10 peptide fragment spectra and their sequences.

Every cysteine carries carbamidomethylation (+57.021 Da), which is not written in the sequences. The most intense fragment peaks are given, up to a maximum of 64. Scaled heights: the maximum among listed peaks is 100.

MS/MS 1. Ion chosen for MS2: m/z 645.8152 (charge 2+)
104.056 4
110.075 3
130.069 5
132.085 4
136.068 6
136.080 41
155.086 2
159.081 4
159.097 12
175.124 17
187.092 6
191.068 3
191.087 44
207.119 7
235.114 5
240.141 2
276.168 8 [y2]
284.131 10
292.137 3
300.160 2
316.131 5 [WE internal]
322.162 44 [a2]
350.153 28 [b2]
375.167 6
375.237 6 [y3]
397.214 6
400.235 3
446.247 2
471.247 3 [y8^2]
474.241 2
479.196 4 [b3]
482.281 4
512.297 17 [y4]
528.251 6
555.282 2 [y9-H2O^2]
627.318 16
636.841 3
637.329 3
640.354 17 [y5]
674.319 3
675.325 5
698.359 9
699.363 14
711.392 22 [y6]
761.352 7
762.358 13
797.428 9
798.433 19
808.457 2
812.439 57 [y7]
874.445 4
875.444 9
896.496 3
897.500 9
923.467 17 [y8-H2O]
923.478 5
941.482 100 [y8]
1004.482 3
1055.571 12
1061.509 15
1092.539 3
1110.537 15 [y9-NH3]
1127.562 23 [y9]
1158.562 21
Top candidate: YWETAQHVTR - 99%
Mods: none
Share of listed intensity explained: 48%

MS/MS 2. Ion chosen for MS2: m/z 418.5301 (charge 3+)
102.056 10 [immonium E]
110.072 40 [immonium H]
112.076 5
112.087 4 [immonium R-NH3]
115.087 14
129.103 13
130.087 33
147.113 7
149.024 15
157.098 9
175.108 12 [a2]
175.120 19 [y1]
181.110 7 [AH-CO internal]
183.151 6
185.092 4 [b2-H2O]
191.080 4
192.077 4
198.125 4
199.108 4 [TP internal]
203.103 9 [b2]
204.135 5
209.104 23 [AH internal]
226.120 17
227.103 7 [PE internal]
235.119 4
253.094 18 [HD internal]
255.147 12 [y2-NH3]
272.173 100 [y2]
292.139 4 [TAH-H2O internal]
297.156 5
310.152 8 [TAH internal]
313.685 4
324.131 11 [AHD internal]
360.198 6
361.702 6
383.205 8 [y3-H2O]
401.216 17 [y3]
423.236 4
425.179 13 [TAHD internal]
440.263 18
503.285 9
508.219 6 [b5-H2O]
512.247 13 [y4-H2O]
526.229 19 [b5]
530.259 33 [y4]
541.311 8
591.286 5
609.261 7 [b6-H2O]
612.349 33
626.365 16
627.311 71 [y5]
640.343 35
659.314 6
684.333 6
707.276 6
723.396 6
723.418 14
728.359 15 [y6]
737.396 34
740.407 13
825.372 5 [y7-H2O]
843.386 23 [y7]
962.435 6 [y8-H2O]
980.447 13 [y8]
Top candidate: TTAHDTPEEPR - 99%
Mods: none
Share of listed intensity explained: 59%

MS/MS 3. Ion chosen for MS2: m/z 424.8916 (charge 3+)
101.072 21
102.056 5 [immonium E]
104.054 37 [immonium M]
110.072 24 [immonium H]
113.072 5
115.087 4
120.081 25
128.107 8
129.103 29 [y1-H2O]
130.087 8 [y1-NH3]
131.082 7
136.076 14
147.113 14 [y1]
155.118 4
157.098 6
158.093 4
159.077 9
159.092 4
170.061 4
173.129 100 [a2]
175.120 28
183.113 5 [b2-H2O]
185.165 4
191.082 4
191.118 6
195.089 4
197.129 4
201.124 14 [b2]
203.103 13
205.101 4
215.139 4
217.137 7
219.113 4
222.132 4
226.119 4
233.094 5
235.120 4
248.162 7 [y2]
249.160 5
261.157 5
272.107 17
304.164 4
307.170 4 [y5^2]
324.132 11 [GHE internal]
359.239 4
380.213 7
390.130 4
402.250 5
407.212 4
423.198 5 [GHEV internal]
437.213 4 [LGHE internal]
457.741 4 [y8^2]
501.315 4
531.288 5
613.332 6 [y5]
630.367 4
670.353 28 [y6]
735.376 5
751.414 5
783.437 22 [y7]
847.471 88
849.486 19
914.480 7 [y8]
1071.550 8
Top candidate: TVGTMLGHEVTK - 99%
Mods: none
Share of listed intensity explained: 45%

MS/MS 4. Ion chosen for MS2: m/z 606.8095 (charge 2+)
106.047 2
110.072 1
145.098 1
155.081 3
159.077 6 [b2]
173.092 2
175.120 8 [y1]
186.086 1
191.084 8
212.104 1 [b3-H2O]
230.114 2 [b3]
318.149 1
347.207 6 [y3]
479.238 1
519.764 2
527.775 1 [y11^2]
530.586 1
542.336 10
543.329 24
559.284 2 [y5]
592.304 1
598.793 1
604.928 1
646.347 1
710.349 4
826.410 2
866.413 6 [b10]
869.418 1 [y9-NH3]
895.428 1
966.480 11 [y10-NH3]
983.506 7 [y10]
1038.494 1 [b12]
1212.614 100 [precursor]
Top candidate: SAAPGGGRPDTAR - 90%
Mods: none
Share of listed intensity explained: 69%

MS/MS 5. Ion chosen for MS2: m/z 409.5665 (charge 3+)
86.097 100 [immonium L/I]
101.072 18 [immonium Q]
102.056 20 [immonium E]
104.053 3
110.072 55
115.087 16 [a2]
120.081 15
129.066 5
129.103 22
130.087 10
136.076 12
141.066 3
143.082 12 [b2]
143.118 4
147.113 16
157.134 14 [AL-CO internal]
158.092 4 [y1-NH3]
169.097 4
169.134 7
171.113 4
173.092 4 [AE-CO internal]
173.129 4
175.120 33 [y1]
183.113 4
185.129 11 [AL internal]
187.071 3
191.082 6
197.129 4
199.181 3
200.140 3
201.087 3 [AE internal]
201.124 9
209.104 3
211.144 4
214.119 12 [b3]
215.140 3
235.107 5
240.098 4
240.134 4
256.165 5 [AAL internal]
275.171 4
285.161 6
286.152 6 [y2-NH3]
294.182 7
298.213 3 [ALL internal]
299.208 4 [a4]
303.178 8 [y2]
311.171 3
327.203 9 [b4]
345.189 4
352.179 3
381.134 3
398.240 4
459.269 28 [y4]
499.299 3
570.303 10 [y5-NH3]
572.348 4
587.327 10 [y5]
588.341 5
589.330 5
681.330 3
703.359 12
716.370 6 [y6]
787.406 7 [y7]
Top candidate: AAALLAEQGVQR - 99%
Mods: none
Share of listed intensity explained: 54%

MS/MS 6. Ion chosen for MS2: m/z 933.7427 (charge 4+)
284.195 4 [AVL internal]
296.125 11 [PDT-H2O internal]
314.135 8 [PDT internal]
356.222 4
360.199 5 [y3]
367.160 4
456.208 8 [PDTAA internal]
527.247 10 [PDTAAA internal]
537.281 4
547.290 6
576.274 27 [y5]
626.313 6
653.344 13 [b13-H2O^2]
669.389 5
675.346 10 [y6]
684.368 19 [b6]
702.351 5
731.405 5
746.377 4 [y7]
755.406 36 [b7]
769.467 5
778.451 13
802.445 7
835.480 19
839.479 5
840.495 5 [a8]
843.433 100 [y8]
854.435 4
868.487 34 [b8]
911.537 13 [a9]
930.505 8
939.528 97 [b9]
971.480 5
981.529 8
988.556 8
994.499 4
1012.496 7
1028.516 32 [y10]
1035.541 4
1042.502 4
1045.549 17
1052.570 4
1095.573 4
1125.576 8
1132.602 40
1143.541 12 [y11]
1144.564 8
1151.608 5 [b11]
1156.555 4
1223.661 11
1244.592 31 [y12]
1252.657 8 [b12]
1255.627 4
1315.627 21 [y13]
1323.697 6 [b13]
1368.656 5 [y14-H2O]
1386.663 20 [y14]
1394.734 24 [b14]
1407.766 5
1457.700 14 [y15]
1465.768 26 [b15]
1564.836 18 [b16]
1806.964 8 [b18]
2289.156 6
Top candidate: RIEVADALAPDTAAAVLELIELAAATDGQPAVSEQGR - 99%
Mods: none
Share of listed intensity explained: 72%

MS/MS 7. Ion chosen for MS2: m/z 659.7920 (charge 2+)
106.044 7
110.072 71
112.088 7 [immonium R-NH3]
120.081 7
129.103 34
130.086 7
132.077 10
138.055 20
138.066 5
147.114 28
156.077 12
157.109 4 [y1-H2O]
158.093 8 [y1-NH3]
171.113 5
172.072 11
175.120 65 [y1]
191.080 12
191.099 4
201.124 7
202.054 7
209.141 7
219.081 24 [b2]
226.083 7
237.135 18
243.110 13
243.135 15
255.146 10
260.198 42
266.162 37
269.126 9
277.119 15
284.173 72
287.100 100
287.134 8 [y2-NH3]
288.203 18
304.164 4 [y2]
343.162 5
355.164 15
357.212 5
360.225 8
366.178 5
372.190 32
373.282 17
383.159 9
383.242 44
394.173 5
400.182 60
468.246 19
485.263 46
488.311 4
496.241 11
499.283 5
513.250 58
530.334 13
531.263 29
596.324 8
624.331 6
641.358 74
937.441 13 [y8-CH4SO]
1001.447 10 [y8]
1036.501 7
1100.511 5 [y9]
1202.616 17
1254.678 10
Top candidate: AM[+15.9949]VTQYGM[+15.9949]TER - 90%
Mods: oxidation on M2 and oxidation on M8
Share of listed intensity explained: 12%

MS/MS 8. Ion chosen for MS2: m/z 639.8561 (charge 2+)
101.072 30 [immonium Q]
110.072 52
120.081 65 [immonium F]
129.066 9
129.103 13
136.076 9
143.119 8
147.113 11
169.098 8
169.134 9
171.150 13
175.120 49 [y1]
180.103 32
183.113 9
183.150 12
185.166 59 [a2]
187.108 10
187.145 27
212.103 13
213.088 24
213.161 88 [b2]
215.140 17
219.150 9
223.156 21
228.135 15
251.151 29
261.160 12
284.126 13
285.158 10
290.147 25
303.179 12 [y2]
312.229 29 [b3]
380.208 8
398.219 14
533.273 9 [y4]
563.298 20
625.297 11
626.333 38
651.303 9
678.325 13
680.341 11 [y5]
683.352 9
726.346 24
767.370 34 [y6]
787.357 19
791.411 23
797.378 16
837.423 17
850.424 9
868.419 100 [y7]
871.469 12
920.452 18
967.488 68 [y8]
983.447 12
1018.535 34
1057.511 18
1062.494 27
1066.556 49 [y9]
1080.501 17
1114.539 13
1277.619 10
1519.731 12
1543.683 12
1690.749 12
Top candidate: VLVVTSFTEQR - 99%
Mods: none
Share of listed intensity explained: 42%

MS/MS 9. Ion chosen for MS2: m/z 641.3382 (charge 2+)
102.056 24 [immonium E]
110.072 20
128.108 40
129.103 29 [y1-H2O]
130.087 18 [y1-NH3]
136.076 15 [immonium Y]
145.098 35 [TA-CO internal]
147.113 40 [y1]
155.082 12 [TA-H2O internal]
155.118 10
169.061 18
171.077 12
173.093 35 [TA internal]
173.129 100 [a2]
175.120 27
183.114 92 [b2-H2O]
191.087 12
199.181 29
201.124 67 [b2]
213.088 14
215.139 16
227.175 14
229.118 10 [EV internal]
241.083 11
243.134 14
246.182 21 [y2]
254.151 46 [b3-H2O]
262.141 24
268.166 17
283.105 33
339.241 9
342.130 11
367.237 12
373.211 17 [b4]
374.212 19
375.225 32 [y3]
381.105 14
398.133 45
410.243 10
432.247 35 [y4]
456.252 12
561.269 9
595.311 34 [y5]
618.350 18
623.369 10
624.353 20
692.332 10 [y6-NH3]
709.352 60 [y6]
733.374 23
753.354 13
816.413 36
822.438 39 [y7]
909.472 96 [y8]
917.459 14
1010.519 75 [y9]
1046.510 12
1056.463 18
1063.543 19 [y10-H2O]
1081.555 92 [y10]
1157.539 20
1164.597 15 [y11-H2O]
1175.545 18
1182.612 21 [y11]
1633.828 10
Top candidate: VTATSLNYGEVK - 99%
Mods: none
Share of listed intensity explained: 62%

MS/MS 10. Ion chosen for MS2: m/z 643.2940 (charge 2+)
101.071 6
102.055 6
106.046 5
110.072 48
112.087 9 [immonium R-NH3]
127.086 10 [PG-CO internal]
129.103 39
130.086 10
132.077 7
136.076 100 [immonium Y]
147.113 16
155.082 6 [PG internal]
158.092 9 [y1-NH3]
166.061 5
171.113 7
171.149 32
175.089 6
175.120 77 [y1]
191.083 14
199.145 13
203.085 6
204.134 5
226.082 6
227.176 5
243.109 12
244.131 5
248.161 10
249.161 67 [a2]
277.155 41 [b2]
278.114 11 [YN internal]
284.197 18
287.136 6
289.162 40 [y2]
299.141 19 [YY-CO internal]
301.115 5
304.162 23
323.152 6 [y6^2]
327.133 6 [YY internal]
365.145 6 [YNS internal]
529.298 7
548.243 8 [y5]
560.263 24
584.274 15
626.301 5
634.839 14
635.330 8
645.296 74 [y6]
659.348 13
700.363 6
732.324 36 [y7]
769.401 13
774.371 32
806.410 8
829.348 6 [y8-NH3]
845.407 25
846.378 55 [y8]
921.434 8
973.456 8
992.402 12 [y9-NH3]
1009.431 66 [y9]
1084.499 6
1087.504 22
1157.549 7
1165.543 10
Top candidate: IYYNSPGSDNR - 99%
Mods: none
Share of listed intensity explained: 55%

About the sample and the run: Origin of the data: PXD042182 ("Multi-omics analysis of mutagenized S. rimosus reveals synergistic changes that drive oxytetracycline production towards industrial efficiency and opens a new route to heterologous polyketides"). Organism of origin: Streptomyces rimosus subsp. rimosus. Enzyme: trypsin. The mass spectrometer used for acquisition was Q Exactive HF. Fragment m/z values are singly charged equivalents where a charge could be assigned, and as recorded otherwise.